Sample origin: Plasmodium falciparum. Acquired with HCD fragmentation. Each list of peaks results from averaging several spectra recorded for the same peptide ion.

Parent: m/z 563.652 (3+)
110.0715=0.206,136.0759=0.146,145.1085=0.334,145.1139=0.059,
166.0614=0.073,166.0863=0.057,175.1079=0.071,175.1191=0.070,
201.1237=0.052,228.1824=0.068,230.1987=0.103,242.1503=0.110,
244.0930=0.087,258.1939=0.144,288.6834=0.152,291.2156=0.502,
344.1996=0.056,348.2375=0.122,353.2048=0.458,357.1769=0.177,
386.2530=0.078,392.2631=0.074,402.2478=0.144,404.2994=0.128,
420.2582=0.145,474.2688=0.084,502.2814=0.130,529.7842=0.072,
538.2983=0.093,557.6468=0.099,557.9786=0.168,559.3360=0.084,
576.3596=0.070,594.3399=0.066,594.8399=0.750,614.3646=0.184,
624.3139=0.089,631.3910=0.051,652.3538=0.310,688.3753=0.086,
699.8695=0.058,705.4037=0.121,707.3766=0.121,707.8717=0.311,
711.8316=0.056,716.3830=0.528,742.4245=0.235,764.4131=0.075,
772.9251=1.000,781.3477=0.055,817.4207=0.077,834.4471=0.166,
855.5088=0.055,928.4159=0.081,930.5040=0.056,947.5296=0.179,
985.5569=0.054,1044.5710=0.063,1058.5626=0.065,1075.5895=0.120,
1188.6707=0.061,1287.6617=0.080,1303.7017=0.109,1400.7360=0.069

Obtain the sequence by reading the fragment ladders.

Given a precursor m/z of 563.652 and a charge of 3+, the neutral mass equals 1687.934 Da.

y-ion ladder, read starting at the C-terminus, from H2O plus a proton (19.018):
y1 291.2156: +272.1978 = K(+144.10)
y2 420.2582: +129.0426 = E
y3 576.3596: +156.1014 = R
y4 705.4037: +129.0441 = E
y5 834.4471: +129.0434 = E
y6 947.5296: +113.0825 = L/I
y7 1075.5895: +128.0599 = Q
y8 1188.6707: +113.0812 = L/I
y9 1303.7017: +115.0310 = D
What is left from the last y ion to MH+: 385.24 = a gap consistent with L/I + Q, after taking off the terminal +144.10

b series from the N-terminal end, starting value H+ (1.007):
b1 258.1939: +257.1866 = L/I with the terminal +144.10
b2 386.2530: +128.0591 = Q
b4 614.3646: +228.1116 = a gap consistent with D + L/I, or E + V, or M + P
b5 742.4245: +128.0599 = Q
b6 855.5088: +113.0843 = L/I

We match the spectrum to [iTRAQ4plex]-LQDLQLEEREK[iTRAQ4plex], calculated mass 1687.935 Da. The steps do not tell L from I, so the letters chosen there are not shown by the ladders.

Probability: 99%
Annotated peaks: intact tag = 145.1085, a1 = 230.1987, internal LQ = 242.1503, internal QD = 244.0930, b1 = 258.1939, y3(2+) = 288.6834, y1 = 291.2156, y4-H2O(2+) = 344.1996, y4(2+) = 353.2048, internal QDL = 357.1769, b2 = 386.2530, y2-H2O = 402.2478, y2 = 420.2582, y6(2+) = 474.2688, y7-NH3(2+) = 529.7842, y7(2+) = 538.2983, p-H2O(3+) = 557.6468, p-NH3(3+) = 557.9786, y3-NH3 = 559.3360, y3 = 576.3596, y8(2+) = 594.8399, b4 = 614.3646, y9(2+) = 652.3538, y4-NH3 = 688.3753, b10(2+) = 699.8695, y4 = 705.4037, y10-H2O(2+) = 707.3766, y10-NH3(2+) = 707.8717, y10(2+) = 716.3830, b5 = 742.4245, y5-NH3 = 817.4207, y5 = 834.4471, b6 = 855.5088, y6-NH3 = 930.5040, y6 = 947.5296, y7-NH3 = 1058.5626, y7 = 1075.5895, y8 = 1188.6707, y9 = 1303.7017